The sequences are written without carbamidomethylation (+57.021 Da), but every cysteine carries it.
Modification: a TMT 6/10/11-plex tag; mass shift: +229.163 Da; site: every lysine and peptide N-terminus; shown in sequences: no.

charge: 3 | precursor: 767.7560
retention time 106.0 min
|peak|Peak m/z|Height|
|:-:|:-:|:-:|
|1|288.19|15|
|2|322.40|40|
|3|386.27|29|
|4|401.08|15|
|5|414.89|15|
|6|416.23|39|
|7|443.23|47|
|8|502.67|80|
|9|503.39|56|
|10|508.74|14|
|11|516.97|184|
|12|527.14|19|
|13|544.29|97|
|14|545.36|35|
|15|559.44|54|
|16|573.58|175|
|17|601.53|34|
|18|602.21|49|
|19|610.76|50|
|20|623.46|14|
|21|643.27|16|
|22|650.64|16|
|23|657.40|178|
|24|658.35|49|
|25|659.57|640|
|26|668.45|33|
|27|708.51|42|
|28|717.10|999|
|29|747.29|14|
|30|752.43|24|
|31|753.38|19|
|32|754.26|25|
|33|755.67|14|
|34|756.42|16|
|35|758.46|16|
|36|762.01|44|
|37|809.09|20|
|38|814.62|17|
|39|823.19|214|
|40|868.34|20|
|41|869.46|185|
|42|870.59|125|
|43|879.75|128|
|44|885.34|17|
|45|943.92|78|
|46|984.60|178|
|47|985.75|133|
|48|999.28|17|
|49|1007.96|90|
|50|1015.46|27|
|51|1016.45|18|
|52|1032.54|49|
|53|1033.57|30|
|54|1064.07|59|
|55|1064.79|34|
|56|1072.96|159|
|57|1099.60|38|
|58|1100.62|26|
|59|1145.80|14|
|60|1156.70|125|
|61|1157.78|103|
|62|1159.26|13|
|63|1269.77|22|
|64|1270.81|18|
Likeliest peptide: RQEQGGFLGDDVILQQIR [firm]
Mods: only the fixed ones; Monoisotopic mass: 2300.2440 Da; Share of listed intensity explained: 80%; Stretches of unproven order: Q2-E3, Q4-G6, V12-I13
Ions assigned:
ion	m/z
b3++	322.40
b1	386.27
y3	416.23
b6++	443.23
b7++	516.97
y4	544.29
y4 iso1	545.36
b8++	573.58
y5	657.40
y5 iso1	658.35
b10++	659.57
b11++	717.10
y6-H2O	752.43
b13++	823.19
y7	869.46
y7 iso1	870.59
b14++	879.75
y8	984.60
y8 iso1	985.75
b16++	1007.96
b7-NH3	1015.46
b7-NH3 iso1	1016.45
b7	1032.54
b7 iso1	1033.57
b17++	1064.07
y9	1099.60
y9 iso1	1100.62
y10	1156.70
y10 iso1	1157.78
y11	1269.77
y11 iso1	1270.81

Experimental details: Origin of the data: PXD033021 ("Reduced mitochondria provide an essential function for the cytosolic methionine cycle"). Organism of origin: Paratrimastix pyriformis. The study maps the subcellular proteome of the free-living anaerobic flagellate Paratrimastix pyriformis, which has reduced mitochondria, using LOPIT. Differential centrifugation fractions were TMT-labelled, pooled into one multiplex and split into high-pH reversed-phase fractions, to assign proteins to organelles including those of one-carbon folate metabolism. Sample details: material: cells; tmt channels: differential centrifugation subcellular fractions (LOPIT). Proteolysis was carried out with trypsin. Fragment spectra were generated by CID and measured on Orbitrap Fusion. Low-resolution MS/MS; allow 0.5 m/z on fragment masses.